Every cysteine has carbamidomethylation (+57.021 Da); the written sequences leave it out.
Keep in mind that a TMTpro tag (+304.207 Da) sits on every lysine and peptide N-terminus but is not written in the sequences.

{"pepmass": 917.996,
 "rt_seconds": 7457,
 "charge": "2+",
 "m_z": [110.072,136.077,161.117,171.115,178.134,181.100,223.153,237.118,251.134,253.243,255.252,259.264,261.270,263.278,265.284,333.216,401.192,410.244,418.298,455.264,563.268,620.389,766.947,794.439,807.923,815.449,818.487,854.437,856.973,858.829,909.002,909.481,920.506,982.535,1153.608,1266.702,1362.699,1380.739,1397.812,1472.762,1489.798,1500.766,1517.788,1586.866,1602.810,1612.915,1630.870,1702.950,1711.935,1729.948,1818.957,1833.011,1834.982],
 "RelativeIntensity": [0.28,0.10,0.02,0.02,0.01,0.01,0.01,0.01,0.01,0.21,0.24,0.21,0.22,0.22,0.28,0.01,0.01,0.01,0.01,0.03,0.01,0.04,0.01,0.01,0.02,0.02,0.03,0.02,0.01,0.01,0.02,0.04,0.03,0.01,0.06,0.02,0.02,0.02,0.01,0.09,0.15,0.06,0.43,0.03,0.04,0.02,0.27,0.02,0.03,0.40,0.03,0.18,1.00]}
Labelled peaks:
455.264 → y4
854.437 → y8
418.298 → b1 +L
620.389 → b3 +TT
818.487 → b5 +PT
1153.608 → b8 +YGD
1266.702 → b9 +L
1380.739 → b10 +N
1517.788 → b11 +H
1630.870 → b12 +L
1729.948 → b13 +V
1362.699 → b10-H2O
1500.766 → b11-NH3
1711.935 → b13-H2O
856.973 → b13-NH3²⁺
1489.798 → a11
909.002 → prec-H2O²⁺
909.481 → prec-NH3²⁺
1834.982 → prec
110.072 → Imm-H
136.077 → Imm-Y
Candidates:
* LTTPTYGDLNHLVS (confidence 99%)
Neutral mass: 1833.977 Da
Specificity: one end was not made by the enzyme

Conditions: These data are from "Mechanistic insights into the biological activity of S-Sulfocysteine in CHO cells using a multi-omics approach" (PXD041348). Taxon: Cricetulus griseus. Experimental condition: run type: fraction series; strain: CHO-K1 GS; material: cells; extract: tryptic peptides, high pH reversed-phase fraction; fraction: fraction 4. Digest: trypsin. The measurements were made on timsTOF Pro.